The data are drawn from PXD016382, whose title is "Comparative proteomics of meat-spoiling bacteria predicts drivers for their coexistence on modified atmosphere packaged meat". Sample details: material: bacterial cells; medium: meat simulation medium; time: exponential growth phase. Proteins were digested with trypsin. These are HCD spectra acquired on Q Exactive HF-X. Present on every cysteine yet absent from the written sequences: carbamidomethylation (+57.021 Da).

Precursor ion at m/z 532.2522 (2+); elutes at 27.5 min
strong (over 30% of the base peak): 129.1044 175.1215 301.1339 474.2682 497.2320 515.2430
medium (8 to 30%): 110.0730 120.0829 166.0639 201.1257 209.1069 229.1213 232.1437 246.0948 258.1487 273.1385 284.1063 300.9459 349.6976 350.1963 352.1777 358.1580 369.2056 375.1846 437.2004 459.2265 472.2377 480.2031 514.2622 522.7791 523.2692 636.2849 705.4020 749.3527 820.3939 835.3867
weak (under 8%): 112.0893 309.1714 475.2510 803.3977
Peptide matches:
* LDAQGSDMAR (30%)
* something unlisted (70%)
Annotation: 175.1215: y1, 201.1257: a2, 229.1213: b2, 636.2849: y6, 835.3867: y8